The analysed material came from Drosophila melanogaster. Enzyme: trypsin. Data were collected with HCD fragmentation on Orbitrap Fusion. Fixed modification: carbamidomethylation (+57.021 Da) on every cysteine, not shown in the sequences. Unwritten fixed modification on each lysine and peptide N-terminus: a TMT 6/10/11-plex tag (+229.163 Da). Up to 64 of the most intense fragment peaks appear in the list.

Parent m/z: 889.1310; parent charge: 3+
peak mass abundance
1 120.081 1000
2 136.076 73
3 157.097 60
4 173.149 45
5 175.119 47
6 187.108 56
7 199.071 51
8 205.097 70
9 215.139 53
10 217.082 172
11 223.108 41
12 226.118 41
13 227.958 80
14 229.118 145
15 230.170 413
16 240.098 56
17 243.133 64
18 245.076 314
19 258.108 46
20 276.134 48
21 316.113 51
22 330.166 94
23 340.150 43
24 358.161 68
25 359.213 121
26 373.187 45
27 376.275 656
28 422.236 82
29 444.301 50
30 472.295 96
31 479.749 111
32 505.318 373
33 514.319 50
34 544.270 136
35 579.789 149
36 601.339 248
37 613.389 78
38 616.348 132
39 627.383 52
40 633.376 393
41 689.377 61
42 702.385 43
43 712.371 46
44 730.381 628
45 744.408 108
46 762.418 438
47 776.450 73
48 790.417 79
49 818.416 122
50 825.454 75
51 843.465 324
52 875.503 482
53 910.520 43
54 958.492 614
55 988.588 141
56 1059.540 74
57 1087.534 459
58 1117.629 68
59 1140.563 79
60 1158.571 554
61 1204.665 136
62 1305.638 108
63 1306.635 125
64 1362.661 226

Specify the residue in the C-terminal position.
Lysine (K)

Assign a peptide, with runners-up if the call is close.
1. ELEELDEAFGVSEILEQEK: 0.99

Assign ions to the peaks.
y1+ at 376.275 | y2+ at 505.318 | y3+ at 633.376 | y4+ at 762.418 | y5+ at 875.503 | y6+ at 988.588 | y7+ at 1117.629 | y8+ at 1204.665 | b1+ at 359.213 | b2+ at 472.295 | b3+ at 601.339 | b4+ at 730.381 | b5+ at 843.465 | b6+ at 958.492 | b7+ at 1087.534 | b8+ at 1158.571 | b9+ at 1305.638 | b10+ at 1362.661 | y3-NH3+ at 616.348 | y4-H2O+ at 744.408 | b4-H2O+ at 712.371 | b5-H2O+ at 825.454 | b8-H2O+ at 1140.563 | a2+ at 444.301 | a4+ at 702.385 | a7+ at 1059.540 | GV internal at 157.097 | VS internal at 187.108 | SE-H2O internal at 199.071 | FG internal at 205.097 | LE-CO internal at 215.139 | SE internal at 217.082 | LD internal at 229.118 | EQ-H2O internal at 240.098 | LE internal at 243.133 | DE internal at 245.076 | EQ internal at 258.108 | AFG internal at 276.134 | DEA internal at 316.113 | SEI internal at 330.166 | ELD-H2O internal at 340.150 | ELD internal at 358.161 | F immonium at 120.081 | intact tag at 230.170 | b9+ 13C at 1306.635

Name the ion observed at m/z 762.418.
The annotation at m/z 762.418 is y4+, which stands for the last 4 residues (EQEK), charge 1+.

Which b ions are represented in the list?
b1, b2, b3, b4, b5, b6, b7, b8, b9 and b10.

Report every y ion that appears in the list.
y1, y2, y3, y4, y5, y6, y7 and y8.